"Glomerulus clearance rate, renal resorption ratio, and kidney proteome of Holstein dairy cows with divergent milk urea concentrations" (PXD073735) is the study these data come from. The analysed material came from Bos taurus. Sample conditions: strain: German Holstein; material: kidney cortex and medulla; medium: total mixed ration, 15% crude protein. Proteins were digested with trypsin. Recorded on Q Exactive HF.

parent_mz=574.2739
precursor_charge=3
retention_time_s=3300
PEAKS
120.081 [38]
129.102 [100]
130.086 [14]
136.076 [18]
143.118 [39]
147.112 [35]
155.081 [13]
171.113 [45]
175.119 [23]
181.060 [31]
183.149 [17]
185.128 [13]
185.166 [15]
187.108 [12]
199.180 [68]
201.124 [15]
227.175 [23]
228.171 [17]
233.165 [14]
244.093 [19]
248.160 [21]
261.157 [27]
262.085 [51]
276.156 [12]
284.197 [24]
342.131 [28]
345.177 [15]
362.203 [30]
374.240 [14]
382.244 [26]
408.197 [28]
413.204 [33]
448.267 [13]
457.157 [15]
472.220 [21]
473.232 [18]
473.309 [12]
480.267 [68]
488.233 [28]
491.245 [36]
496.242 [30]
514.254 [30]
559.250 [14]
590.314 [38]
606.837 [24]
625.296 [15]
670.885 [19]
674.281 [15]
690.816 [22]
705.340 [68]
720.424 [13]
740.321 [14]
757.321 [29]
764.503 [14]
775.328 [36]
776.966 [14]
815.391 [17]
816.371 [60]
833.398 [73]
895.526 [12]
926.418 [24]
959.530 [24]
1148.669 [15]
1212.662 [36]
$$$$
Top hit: NM[Oxidation]PLSDTIQDVENTK
Probability correct: 99%
Runners-up: none
Chemical formula: C70H117N19O29S | Calculated mass: 1719.7985 Da | Mass error: +0.8 ppm | Cleavages seen: 12 of 14 | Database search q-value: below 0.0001 | Protein match: Solute carrier family 22, member 10 (SLC22A10, F1N425) | Residues: 514-528 | Species: Bos taurus | Measured neutral mass: 1719.800 Da
Labelled peaks:
147.11 → y1
248.16 → y2
362.20 → y3
491.25 → y4
590.31 → y5
705.34 → y6
833.40 → y7
625.30 → y11++
262.09 → b2
472.22 → b4
559.25 → b5
674.28 → b6
775.33 → b7
129.10 → y1-H2O
130.09 → y1-NH3
345.18 → y3-NH3
473.23 → y4-H2O
815.39 → y7-H2O
816.37 → y7-NH3
408.20 → y7-H2O++
757.32 → b7-H2O
413.20 → PLSD internal
Probably co-isolated: VAIVKPGVPM[Oxidation]EIVLNK, 3+, precursor 575.01. Ions: b2 171.11, y2 261.16, b3 284.20, y3 374.24, y4 473.31, b8 764.50, y11 1212.66